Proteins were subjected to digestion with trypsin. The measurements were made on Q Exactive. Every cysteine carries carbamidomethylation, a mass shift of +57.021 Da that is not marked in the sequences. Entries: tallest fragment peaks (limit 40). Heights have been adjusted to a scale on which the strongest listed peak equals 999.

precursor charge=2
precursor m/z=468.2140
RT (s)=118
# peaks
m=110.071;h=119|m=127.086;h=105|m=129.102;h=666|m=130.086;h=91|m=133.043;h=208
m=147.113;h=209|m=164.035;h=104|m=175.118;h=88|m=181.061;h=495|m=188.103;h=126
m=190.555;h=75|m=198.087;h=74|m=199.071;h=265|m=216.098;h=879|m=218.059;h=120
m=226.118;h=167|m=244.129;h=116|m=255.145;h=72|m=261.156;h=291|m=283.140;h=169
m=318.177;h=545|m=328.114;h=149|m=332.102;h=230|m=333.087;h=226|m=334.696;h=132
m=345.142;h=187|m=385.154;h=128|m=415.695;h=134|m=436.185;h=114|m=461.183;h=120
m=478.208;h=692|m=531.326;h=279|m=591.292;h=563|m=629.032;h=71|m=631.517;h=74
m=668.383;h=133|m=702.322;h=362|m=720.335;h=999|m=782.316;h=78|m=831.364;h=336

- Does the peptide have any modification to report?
  Negative.

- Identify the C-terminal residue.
  K, that is, lysine.

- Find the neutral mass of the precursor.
  Applying (m/z − 1.00728) × 2 yields 934.413 Da.

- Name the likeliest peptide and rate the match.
  SQELCGNK (fairly high, 90%)

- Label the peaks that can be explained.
  y1-18 (129.10) | y1-17 (130.09) | imm C(cam) (133.04) | y1 (147.11) | a2 (188.10) | b2-18 (198.09) | b2-17 (199.07) | b2 (216.10) | int. CG (218.06) | y2-17 (244.13) | y2 (261.16) | y3 (318.18) | b3-17 (328.11) | int. CGN (332.10) | b3 (345.14) | y7-18^2+ (415.70) | y4-17 (461.18) | y4 (478.21) | y5 (591.29) | y6-18 (702.32) | y6 (720.34) | y7-17 (831.36)

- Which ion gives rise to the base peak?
  Ion: y6. m/z: 720.335. Corresponds to the last 6 residues (ELCGNK), charge 1+.

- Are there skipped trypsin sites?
  Count: 0.